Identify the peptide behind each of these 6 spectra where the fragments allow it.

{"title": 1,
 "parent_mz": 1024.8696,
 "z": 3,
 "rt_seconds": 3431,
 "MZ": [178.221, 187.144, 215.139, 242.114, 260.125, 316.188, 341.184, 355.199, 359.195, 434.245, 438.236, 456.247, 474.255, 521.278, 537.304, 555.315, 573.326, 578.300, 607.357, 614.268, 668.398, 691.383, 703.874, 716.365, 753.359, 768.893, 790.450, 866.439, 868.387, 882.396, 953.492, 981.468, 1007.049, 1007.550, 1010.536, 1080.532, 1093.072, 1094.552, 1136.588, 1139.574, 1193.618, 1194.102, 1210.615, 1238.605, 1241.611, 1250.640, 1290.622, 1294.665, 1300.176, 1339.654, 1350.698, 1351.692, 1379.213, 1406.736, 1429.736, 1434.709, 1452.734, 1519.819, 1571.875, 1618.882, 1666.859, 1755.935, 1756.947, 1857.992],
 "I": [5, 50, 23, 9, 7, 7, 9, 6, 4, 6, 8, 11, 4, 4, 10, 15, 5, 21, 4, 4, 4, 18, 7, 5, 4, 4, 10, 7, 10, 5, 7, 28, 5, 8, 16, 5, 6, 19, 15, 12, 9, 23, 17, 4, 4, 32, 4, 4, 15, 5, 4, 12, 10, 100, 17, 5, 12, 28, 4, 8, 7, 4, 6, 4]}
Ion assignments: 1406.736 y13 | 187.144 a2 | 1250.640 y24²⁺ | 1519.819 y14 | 215.139 b2 | 1194.102 y23²⁺ | 578.300 y5 | 691.383 y6 | 1210.615 y11 | 1429.736 y28²⁺ | 1010.536 y9 | 555.315 b6-H2O | 1136.588 y22²⁺ | 1300.176 y25²⁺ | 1139.574 y10 | 456.247 b5-H2O | 790.450 y7 | 1379.213 y27²⁺ | 242.114 int(TGT-H2O) | 1618.882 y15 | 1007.550 y19²⁺ iso1 | 953.492 y28³⁺ | 260.125 int(TGT) | 703.874 y13²⁺ | 1666.859 b17 | 316.188 b3 | 355.199 b4-H2O | 1093.072 y21²⁺ | 434.245 y3 | 1756.947 y16 iso1 | 573.326 b6 | 1007.049 y19²⁺ | 521.278 y4 | 359.195 int(TGTV) | 1350.698 y26²⁺ | 1755.935 y16 | 668.398 b7-H2O | 474.255 b5
Putative peptide: TLTGTVIDSGDGVTHVIPVAEGYVIGSC(pam)IK
Conf.: 75%

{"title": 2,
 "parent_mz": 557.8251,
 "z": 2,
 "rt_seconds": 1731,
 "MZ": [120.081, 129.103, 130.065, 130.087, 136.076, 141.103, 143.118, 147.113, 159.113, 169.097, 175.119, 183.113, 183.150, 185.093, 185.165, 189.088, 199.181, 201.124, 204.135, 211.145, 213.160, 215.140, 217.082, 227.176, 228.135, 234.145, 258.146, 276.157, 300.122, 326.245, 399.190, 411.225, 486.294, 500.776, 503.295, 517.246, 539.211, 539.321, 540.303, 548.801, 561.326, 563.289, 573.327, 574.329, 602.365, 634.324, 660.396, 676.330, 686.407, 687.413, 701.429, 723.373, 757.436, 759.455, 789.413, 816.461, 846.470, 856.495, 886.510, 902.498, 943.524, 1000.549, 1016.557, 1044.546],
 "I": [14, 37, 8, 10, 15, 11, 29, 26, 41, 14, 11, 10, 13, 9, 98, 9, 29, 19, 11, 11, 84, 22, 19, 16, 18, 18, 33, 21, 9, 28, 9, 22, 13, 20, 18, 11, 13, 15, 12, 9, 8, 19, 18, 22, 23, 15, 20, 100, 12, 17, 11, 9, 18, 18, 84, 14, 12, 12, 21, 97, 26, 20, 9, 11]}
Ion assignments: 676.330 y7 | 185.165 a2 | 902.498 y9 | 213.160 b2 | 789.413 y8 | 129.103 y1-H2O | 326.245 b3 | 147.113 y1 | 204.135 y2 | 130.087 y1-NH3
Putative peptide: VIILGD(cam)SGVGK
Conf.: 65%

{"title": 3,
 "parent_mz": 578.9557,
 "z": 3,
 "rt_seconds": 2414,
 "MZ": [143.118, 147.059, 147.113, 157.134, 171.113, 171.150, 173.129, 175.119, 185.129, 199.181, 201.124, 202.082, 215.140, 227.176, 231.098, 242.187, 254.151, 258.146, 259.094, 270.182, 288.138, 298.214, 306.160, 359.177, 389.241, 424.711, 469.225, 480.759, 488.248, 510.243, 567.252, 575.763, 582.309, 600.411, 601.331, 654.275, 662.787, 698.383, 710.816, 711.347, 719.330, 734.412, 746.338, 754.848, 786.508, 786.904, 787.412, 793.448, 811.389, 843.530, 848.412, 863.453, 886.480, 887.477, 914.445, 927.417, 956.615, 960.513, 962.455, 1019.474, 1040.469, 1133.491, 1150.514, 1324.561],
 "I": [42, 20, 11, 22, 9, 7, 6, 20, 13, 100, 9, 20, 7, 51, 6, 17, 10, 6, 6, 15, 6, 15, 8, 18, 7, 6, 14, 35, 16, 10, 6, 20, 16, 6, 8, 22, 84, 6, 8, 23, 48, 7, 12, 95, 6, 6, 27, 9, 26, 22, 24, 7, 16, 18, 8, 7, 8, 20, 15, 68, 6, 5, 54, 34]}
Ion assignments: 199.181 a2 | 754.848 y12²⁺ | 662.787 y10²⁺ | 1019.474 y8 | 1150.514 y9 | 227.176 b2 | 719.330 y11²⁺ | 1324.561 y10 | 811.389 y13²⁺ | 848.412 y6 | 711.347 y5 | 654.275 y10-NH3²⁺ | 157.134 int(LA-CO) | 575.763 y9²⁺ | 175.119 y1 | 359.177 int(ALC(pam)) | 582.309 y4 | 962.455 y7 | 298.214 b3 | 469.225 y3 | 185.129 int(LA) | 746.338 y12-NH3²⁺ | 510.243 y8²⁺ | 306.160 y2 | 710.816 y11-NH3²⁺ | 288.138 int(LC(pam)) | 567.252 y9-NH3²⁺ | 424.711 y6²⁺ | 698.383 b6-H2O | 1133.491 y9-NH3
Putative peptide: ILALC(pam)MGNHELYMR
Conf.: 90%
Modifications: propionamide on C5
Calculated monoisotopic mass: 1733.8415 Da

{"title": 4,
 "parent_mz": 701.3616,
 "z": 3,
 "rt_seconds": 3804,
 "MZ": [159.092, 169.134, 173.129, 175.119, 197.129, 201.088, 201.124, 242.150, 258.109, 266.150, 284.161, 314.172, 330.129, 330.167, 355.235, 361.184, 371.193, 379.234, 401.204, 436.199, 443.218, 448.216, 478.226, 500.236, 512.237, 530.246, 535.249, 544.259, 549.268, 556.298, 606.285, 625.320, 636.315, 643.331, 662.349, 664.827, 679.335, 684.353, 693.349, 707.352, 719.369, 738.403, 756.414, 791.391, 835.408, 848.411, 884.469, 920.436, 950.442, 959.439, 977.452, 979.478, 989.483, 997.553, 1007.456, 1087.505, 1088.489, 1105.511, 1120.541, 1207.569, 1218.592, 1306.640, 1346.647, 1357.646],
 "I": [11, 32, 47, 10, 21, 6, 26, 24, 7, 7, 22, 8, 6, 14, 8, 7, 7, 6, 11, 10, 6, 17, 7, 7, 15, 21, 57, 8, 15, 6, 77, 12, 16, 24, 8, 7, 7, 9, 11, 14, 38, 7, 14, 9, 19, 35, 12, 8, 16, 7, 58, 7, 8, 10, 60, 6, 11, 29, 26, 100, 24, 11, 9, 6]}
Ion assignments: 606.285 y5 | 977.452 y8 | 535.249 y4 | 173.129 a2 | 719.369 y6 | 848.411 y7 | 1105.511 y9 | 201.124 b2 | 643.331 b6 | 242.150 int(LQ) | 1218.592 y10 | 530.246 b5 | 448.216 y3 | 512.237 b5-H2O | 330.167 b3 | 756.414 b7 | 625.320 b6-H2O | 884.469 b8 | 401.204 b4 | 1088.489 y9-NH3 | 997.553 b9 | 175.119 y1 | 1346.647 y11 | 314.172 int(LEA) | 355.235 int(ILQ) | 544.259 y9-H2O²⁺ | 361.184 y2 | 664.827 y11-H2O²⁺ | 500.236 int(LQEE) | 371.193 int(LQE) | 738.403 b7-H2O | 959.439 y8-H2O | 258.109 int(QE) | 330.129 int(EAE) | 1087.505 y9-H2O | 201.088 int(EA)
Putative peptide: SLEAEILQLQEELASSE(cam)R
Conf.: 90%
Modifications: carbamidomethylation on E17
Calculated monoisotopic mass: 2101.0539 Da

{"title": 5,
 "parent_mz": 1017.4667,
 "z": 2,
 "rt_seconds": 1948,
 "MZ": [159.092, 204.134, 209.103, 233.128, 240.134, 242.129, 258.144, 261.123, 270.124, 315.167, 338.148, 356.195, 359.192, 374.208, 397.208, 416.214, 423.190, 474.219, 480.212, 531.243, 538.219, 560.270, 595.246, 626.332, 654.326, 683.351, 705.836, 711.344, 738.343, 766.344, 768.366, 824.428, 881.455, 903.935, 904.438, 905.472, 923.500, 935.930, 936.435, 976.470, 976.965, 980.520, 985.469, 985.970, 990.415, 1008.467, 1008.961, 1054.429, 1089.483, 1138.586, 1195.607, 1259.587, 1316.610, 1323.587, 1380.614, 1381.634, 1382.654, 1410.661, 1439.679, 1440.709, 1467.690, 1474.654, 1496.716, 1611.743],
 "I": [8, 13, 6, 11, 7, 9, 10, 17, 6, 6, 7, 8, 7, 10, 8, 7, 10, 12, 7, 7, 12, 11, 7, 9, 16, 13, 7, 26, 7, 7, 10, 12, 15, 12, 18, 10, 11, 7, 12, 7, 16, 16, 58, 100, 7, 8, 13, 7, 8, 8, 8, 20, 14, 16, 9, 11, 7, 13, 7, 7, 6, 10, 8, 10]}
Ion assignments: 985.970 p-CH4SO²⁺ iso1 | 985.469 p-CH4SO²⁺ | 904.438 y15-CH4SO²⁺ iso1 | 261.123 b2 | 980.520 b8 | 1008.961 p-NH3²⁺ | 1410.661 y12-CH4SO | 538.219 y4 | 903.935 y15-CH4SO²⁺ | 474.219 y4-CH4SO | 936.435 y15²⁺ iso1 | 233.128 a2 | 560.270 b4 | 374.208 b3 | 258.144 y2-H2O | 1474.654 y12 | 423.190 y3 | 1611.743 b13 | 1008.467 p-H2O²⁺ | 397.208 int(PIE(cam)) | 1496.716 b12 | 1195.607 b10 | 159.092 immonium W | 356.195 b3-H2O | 990.415 y8-CH4SO | 359.192 y3-CH4SO | 935.930 y15²⁺
Putative peptide: YPIE(cam)HGIITNWDDM(ox)EK
Conf.: 50%
Runners-up: YPIEH(cam)GIITNWDDM(ox)EK (20%)
Localization is not certain.

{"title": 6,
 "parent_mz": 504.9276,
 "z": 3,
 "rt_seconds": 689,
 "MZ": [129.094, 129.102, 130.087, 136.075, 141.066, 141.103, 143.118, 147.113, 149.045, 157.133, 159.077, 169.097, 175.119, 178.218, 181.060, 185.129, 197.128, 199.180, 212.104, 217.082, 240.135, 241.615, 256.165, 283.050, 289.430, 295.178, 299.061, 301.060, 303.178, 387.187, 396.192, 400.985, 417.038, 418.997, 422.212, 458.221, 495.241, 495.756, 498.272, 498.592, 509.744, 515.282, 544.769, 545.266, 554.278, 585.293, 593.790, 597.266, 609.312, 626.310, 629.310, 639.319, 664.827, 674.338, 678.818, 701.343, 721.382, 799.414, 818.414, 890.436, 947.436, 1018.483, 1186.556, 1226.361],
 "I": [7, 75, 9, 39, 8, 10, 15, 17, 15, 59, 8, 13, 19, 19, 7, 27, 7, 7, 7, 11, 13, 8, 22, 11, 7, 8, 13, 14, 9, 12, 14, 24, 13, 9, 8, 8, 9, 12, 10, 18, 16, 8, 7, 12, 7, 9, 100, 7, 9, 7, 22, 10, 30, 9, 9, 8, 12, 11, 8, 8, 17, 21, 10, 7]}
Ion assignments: 593.790 y10²⁺ | 157.133 a2 | 664.827 y12²⁺ | 185.129 b2 | 256.165 b3 | 629.310 y11²⁺ | 1018.483 y8 | 175.119 y1 | 947.436 y7 | 509.744 y8²⁺ | 240.135 int(AAP) | 387.187 int(KEE) | 545.266 y9²⁺
Putative peptide: ALAAPAAEE(cam)KEEAR
Conf.: 20%
Runners-up: ALAAPAAEEKE(cam)EAR (20%); ALAAPAAEEKEE(cam)AR (20%)
Localization is not certain.

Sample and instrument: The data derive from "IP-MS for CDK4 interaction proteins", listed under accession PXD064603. The biological source of the sample is Homo sapiens. Experimental condition: strain: HEK-293T; material: cells; genotype: Flag-CDK4 overexpression; treatment: anti-Flag immunoprecipitation; time: 48 h after transfection; extract: Flag M2-agarose pull-down, SDS-PAGE. Enzyme: trypsin. Spectra were acquired by HCD fragmentation; the instrument was Orbitrap Fusion Lumos.